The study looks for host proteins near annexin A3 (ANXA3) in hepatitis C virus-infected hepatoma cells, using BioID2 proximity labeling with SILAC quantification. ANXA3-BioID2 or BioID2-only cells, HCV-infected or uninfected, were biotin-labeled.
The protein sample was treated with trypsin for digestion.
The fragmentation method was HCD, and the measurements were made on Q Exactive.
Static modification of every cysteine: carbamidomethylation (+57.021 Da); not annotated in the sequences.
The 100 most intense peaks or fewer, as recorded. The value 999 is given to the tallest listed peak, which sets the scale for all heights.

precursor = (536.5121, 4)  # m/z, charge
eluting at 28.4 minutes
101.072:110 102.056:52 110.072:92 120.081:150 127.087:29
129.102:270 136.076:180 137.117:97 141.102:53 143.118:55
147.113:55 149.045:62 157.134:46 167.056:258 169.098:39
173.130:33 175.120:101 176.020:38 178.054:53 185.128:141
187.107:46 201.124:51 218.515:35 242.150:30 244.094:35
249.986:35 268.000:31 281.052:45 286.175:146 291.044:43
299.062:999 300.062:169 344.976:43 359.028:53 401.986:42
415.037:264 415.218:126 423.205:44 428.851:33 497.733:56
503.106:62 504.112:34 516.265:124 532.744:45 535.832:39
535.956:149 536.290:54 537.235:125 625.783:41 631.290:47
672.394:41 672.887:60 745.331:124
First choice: QDGPM[+15.9949]PK[+8.0142]PHSVSLNDTETR[+10.0083]
Posterior probability: 0.90
Mods: oxidation on M5, a heavy SILAC label on K7 and a heavy SILAC label on R19 | Formula: C75[13C]12H141N21[15N]6O33S | Precursor mass error: +2.9 ppm | Explained intensity: 20% | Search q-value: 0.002 | Protein match: Vesicle-associated membrane protein-associated protein A (VAPA, Q9P0L0) | Precursor neutral mass: 2142.019 Da | Order not shown by the fragments: Q1-D2, G3-L13
Ions assigned: a1 101.072, imm. E 102.056, imm. H 110.072, y1 185.128, b2 244.094, y2 286.175, y3 415.218, b9-H2O²⁺ 497.733, y4 516.265, y5 631.290, y6 745.331